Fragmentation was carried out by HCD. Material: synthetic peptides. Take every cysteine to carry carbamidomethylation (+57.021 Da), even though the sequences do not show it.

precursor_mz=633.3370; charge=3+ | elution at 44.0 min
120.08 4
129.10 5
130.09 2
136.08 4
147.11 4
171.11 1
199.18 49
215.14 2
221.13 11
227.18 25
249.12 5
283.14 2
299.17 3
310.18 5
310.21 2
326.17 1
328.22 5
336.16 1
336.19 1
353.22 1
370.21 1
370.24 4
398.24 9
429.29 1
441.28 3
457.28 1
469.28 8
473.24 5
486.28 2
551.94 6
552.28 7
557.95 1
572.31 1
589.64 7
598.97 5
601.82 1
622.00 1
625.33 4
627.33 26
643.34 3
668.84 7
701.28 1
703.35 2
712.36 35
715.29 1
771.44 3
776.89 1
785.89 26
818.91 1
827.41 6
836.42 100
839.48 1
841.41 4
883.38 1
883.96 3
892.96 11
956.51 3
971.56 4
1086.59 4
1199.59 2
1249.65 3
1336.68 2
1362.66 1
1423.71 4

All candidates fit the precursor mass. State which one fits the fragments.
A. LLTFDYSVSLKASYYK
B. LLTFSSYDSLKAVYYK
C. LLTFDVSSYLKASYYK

Answer: B, LLTFSSYDSLKAVYYK.

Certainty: high
Peak annotations: 120.08 = imm(F), 129.10 = y1-H2O, 130.09 = y1-NH3, 136.08 = imm(Y), 147.11 = y1, 171.11 = int(AV), 199.18 = a2, 215.14 = int(LT), 221.13 = int(TF-CO), 227.18 = b2, 249.12 = int(TF), 310.18 = y2, 310.21 = b3-H2O, 328.22 = b3, 336.16 = int(TFS), 457.28 = b4-H2O, 473.24 = y3, 486.28 = y8^2, 557.95 = y14^3, 572.31 = y4, 625.33 = y10^2, 627.33 = precursor-H2O^3, 643.34 = y5, 668.84 = y11^2, 703.35 = y12-H2O^2, 712.36 = y12^2, 771.44 = y6, 776.89 = y13-H2O^2, 785.89 = y13^2, 827.41 = y14-H2O^2, 836.42 = y14^2, 883.96 = y15-H2O^2, 892.96 = y15^2, 971.56 = y8, 1086.59 = y9, 1249.65 = y10, 1336.68 = y11, 1423.71 = y12